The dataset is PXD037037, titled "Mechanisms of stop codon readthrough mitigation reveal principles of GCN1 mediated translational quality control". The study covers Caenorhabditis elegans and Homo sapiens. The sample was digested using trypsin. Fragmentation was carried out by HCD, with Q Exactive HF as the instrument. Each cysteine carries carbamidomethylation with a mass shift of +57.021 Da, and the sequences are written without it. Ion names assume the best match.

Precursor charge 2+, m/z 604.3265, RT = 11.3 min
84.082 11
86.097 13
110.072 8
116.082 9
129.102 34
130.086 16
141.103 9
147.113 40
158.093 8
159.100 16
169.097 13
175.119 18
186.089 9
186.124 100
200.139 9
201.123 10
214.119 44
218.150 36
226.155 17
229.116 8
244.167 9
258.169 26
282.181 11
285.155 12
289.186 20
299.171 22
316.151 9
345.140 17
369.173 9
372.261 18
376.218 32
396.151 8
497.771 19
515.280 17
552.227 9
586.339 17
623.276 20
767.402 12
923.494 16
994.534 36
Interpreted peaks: y1 +K 147.113, y3 +PK 372.261, y6 +HEE 767.402, y8 +GV 923.494, y9 +A 994.534, y9(2+) 497.771, b2 +NV 214.119, b3 +A 285.155, y1-H2O 129.102, y1-NH3 130.086, a2 186.124, PK internal 226.155, HEE internal 396.151, immonium K-NH3 84.082, immonium H 110.072
Proposed sequence: NVAGVHEEPKK
Assignment confidence: almost certain
Could also be: none
Error: +2.3 ppm
Intensity explained: 51%
Cleavages seen: 5 of 10
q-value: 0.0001
Source protein: HIG1 domain-containing protein (CELE_M05D6.5, Q21524)
Neutral mass: 1206.638 Da
Order not shown by the fragments: N1-V2, G4-V5, H6-E8, P9-K10